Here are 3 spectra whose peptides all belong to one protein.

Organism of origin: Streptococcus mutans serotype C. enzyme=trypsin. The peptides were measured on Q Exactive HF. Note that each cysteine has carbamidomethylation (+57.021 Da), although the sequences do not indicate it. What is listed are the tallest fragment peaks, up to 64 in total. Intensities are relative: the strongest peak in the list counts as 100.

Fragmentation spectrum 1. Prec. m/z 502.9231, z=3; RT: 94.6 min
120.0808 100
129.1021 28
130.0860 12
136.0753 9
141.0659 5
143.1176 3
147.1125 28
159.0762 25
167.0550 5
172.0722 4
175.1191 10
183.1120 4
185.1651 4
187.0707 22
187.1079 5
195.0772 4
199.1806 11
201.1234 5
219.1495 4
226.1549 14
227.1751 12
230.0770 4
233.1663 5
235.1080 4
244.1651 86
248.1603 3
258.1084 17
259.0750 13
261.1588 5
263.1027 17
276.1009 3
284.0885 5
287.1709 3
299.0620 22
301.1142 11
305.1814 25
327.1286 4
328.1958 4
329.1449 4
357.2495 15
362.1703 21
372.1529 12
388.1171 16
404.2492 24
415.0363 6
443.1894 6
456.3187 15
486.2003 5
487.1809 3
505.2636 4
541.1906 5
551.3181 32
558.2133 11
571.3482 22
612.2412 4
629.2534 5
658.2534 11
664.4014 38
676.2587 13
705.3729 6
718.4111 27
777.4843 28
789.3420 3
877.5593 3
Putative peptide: QM[Oxidation]EVDGIFDVLPK
Conf.: near certain, 99%
Matched peaks:
imm. F: 120.0808
y1-H2O: 129.1021
y1-NH3: 130.0860
y1: 147.1125
y2-H2O: 226.1549
int. IF-CO: 233.1663
int. FD-CO: 235.1080
y2: 244.1651
b2-NH3: 259.0750
int. IF: 261.1588
int. FD: 263.1027
b2: 276.1009
y3: 357.2495
int. FDV: 362.1703
b3-NH3: 388.1171
y4: 456.3187
b4-H2O: 486.2003
b4-NH3: 487.1809
y5: 571.3482
b6-H2O: 658.2534
b6: 676.2587
y6: 718.4111
b7: 789.3420
Probable co-eluting peptide: DAAANDAVILFVGTK/3 at m/z 502.27, with b2 187.0707, y2 248.1603, b3 258.1084, y3 305.1814, b4 329.1449, y4 404.2492, b5 443.1894, y5 551.3181, b6 558.2133, b7 629.2534, y6 664.4014, y7 777.4843

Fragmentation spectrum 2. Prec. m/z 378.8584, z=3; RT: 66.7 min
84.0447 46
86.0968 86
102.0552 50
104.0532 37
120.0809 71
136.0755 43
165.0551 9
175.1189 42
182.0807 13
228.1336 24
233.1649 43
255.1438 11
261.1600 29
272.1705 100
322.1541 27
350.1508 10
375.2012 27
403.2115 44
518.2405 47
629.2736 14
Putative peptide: FLGGIEDMPR
Conf.: near certain, 99%
Matched peaks:
imm. E-H2O: 84.0447
imm. L/I: 86.0968
imm. E: 102.0552
imm. M: 104.0532
imm. F: 120.0809
y1: 175.1189
int. LGG: 228.1336
a2: 233.1649
y2-NH3: 255.1438
b2: 261.1600
y2: 272.1705
b4: 375.2012
y3: 403.2115
y4: 518.2405
y5-H2O: 629.2736

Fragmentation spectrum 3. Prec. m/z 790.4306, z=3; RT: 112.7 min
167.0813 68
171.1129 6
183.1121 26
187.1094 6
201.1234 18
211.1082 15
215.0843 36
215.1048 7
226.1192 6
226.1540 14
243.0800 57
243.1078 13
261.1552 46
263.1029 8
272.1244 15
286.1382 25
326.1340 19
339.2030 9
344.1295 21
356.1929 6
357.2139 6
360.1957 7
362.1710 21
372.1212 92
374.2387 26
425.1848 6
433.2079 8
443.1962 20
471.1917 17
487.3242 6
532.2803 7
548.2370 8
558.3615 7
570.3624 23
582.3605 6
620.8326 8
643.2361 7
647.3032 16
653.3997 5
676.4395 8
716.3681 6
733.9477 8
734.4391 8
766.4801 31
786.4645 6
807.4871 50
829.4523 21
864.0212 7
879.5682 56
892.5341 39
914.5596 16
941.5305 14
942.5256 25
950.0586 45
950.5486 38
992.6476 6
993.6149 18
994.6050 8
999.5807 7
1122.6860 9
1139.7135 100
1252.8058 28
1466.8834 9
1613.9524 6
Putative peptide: [Gln->pyro-Glu]-QMEVDGIFDVLPKKEVALLNK
Conf.: near certain, 99%
Matched peaks:
int. GI: 171.1129
a2: 215.0843
int. PK: 226.1540
b2: 243.0800
y2: 261.1552
int. FD: 263.1029
int. VDG: 272.1244
int. DGI: 286.1382
a3: 344.1295
y3-NH3: 357.2139
int. FDV: 362.1710
b3: 372.1212
y3: 374.2387
int. DGIF: 433.2079
a4: 443.1962
b4: 471.1917
y4: 487.3242
y5: 558.3615
y10++: 570.3624
int. PKKEV: 582.3605
b6: 643.2361
int. PKKEVA: 653.3997
y12++: 676.4395
y13++: 733.9477
y7: 786.4645
y14++: 807.4871
y15++: 864.0212
y16++: 892.5341
y8: 914.5596
y17-NH3++: 941.5305
y17++: 950.0586
y18++: 999.5807
y10-NH3: 1122.6860
y10: 1139.7135
y11: 1252.8058
y13: 1466.8834
y14: 1613.9524

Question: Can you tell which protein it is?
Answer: Small ribosomal subunit protein uS2 (rpsB, Q8DS11).

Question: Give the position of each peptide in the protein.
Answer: QMEVDGIFDVLPK (119-131), QMEVDGIFDVLPKKEVALLNK (119-139), FLGGIEDMPR (147-156).

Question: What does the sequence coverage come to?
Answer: Coverage 12% (31/261 residues).